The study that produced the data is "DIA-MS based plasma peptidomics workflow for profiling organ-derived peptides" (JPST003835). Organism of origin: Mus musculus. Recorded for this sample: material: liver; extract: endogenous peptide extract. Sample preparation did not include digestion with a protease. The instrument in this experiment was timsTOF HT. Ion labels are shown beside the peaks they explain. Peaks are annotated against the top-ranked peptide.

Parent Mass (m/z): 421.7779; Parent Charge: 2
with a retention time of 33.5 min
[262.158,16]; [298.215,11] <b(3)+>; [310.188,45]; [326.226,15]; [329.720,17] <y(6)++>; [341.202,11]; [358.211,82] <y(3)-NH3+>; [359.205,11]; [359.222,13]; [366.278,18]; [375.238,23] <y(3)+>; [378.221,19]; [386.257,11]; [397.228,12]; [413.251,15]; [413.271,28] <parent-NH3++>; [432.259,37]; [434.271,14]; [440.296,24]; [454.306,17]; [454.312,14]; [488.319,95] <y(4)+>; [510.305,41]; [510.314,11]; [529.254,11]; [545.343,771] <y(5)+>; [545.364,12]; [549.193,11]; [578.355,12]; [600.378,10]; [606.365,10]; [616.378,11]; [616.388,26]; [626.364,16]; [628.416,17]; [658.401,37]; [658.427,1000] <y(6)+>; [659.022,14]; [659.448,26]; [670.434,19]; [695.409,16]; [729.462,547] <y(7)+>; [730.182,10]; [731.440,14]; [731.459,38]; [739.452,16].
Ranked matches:
* LALGLRSL (prob. 99%)
Mods: none
Mass error: +3.2 ppm
From protein: Transmembrane protein 205 (Tmem205, Q91XE8)
Residues: 182-189
Protein's organism: Mus musculus
Neutral mass: 841.541 Da